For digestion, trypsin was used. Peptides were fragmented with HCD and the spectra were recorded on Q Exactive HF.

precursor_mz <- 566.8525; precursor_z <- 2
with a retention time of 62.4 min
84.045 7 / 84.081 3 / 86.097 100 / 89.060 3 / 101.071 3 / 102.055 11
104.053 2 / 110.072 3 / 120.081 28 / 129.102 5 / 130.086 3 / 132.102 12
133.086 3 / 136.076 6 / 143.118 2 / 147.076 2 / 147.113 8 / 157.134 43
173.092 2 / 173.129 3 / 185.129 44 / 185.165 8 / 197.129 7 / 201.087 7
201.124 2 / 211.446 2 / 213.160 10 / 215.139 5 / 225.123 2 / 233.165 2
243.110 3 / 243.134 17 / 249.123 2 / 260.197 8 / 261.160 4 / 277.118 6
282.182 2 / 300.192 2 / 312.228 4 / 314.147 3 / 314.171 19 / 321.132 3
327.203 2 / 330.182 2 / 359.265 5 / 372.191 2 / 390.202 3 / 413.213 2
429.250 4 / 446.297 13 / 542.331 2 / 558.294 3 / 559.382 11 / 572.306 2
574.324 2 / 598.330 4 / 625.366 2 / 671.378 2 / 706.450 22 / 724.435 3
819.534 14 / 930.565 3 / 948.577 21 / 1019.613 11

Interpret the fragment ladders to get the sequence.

For precursor m/z 566.8525 and charge 2+: neutral mass 1131.690 Da.

y series, C-terminal residue first, counted from water plus a proton (19.018):
y1 147.113: +128.095 = K
y2 260.197: +113.084 = L/I
y3 359.265: +99.068 = V
y4 446.297: +87.032 = S
y5 559.382: +113.085 = L/I
y6 706.450: +147.068 = F
y7 819.534: +113.084 = L/I
y8 948.577: +129.043 = E
y9 1019.613: +71.036 = A
Step from the final y ion to the whole peptide (MH+): 113.08 = L/I

The b series goes from the N-terminus, and its starting value is a proton (1.007):
b2 185.129: +184.122 = perhaps A + L/I (order unknown)
b3 314.171: +129.042 = E
b5 574.324: +260.153 = perhaps F + L/I (order unknown)

The peptide LAELFLSVLK is the match, with a theoretical mass of 1131.690 Da. The ladders do not distinguish L from I.

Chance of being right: 99%
Matched peaks: 84.05 = E-H2O immonium | 84.08 = K-NH3 immonium | 86.10 = L/I immonium | 102.06 = E immonium | 120.08 = F immonium | 129.10 = y1-H2O | 130.09 = y1-NH3 | 147.11 = y1 | 157.13 = a2 | 173.09 = internal-AE-CO | 173.13 = internal-LS-CO | 185.13 = b2 | 185.17 = internal-VL-CO | 201.09 = internal-AE | 201.12 = internal-LS | 213.16 = internal-VL | 215.14 = internal-EL-CO | 225.12 = internal-EL-H2O | 233.17 = internal-LF-CO | 243.13 = internal-EL | 260.20 = y2 | 261.16 = internal-LF | 282.18 = internal-LSV-H2O | 300.19 = internal-LSV | 314.17 = b3 | 359.27 = y3 | 372.19 = internal-ELF-H2O | 390.20 = internal-ELF | 446.30 = y4 | 559.38 = y5 | 574.32 = b5 | 706.45 = y6 | 819.53 = y7 | 930.57 = y8-H2O | 948.58 = y8 | 1019.61 = y9